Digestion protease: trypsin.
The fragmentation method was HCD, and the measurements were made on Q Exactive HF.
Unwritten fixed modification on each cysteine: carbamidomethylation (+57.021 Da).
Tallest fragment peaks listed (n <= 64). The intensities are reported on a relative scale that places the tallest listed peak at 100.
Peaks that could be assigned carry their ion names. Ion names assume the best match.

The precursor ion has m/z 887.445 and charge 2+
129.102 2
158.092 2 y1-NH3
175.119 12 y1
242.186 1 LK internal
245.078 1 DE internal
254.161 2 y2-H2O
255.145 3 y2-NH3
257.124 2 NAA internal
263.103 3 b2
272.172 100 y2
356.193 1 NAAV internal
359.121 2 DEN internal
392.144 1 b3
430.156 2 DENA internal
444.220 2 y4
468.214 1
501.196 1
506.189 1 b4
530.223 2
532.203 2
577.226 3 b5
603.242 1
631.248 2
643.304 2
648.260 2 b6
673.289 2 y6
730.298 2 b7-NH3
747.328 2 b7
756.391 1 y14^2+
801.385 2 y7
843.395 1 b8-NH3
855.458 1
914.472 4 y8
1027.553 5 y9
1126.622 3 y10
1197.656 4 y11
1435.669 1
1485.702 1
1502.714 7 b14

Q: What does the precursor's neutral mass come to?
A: 1772.875 Da, obtained as 2 × (m/z − 1.00728).

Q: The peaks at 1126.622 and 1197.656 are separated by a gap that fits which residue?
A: Observed difference: 71.034. Matching residue: alanine (A). Residue mass: 71.037.

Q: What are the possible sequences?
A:
* FDENAAVILKNDGDPR, 0.99